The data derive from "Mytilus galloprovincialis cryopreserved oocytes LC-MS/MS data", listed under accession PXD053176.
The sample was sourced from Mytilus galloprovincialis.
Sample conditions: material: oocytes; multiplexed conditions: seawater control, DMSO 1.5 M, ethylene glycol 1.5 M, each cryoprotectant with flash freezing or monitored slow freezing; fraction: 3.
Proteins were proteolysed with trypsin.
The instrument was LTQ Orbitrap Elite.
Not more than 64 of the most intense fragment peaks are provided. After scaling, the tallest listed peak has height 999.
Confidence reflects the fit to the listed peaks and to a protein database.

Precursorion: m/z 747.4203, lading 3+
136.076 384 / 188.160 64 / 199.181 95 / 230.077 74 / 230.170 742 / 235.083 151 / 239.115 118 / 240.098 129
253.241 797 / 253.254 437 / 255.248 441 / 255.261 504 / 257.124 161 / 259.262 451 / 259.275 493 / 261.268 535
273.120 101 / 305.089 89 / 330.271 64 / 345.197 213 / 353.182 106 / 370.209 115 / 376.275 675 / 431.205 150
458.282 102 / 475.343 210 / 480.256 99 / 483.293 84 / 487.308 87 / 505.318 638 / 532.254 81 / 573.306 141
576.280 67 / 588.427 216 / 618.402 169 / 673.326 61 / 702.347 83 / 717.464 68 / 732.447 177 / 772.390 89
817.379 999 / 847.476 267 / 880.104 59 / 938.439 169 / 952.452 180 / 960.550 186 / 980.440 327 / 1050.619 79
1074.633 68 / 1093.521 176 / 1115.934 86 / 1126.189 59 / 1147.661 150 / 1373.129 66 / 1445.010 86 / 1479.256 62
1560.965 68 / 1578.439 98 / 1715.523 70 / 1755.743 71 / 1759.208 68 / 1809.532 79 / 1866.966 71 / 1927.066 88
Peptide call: QQLQANTGNIVLIDNIEK(+229.16), 0.90
Calculated mass: 2239.2375 Da | Matched intensity: 30% | Cleavages seen: 8 of 17 | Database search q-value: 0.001 | Protein: Protocadherin Fat 4 (MGAL_10B040811, A0A8B6CNR6)
Ions assigned:
136.076 384 [unknown] / 188.160 64 [unknown] / 199.181 95 [unknown] / 230.077 74 [unknown] / 230.170 742 [intact tag] / 235.083 151 [unknown] / 239.115 118 [b2-18] / 240.098 129 [b2-17]
253.241 797 [unknown] / 253.254 437 [unknown] / 255.248 441 [unknown] / 255.261 504 [unknown] / 257.124 161 [b2] / 259.262 451 [unknown] / 259.275 493 [unknown] / 261.268 535 [unknown]
273.120 101 [int(NTG)] / 305.089 89 [unknown] / 330.271 64 [unknown] / 345.197 213 [unknown] / 353.182 106 [b3-17] / 370.209 115 [b3] / 376.275 675 [y1] / 431.205 150 [unknown]
458.282 102 [unknown] / 475.343 210 [unknown] / 480.256 99 [b4-18] / 483.293 84 [unknown] / 487.308 87 [y2-18] / 505.318 638 [y2] / 532.254 81 [unknown] / 573.306 141 [unknown]
576.280 67 [unknown] / 588.427 216 [unknown] / 618.402 169 [y3] / 673.326 61 [unknown] / 702.347 83 [unknown] / 717.464 68 [unknown] / 732.447 177 [y4] / 772.390 89 [unknown]
817.379 999 [unknown] / 847.476 267 [y5] / 880.104 59 [unknown] / 938.439 169 [b9-17] / 952.452 180 [unknown] / 960.550 186 [y6] / 980.440 327 [unknown] / 1050.619 79 [unknown]
1074.633 68 [unknown] / 1093.521 176 [unknown] / 1115.934 86 [unknown] / 1126.189 59 [unknown] / 1147.661 150 [unknown] / 1373.129 66 [unknown] / 1445.010 86 [unknown] / 1479.256 62 [unknown]
1560.965 68 [unknown] / 1578.439 98 [unknown] / 1715.523 70 [unknown] / 1755.743 71 [unknown] / 1759.208 68 [unknown] / 1809.532 79 [unknown] / 1866.966 71 [unknown] / 1927.066 88 [unknown]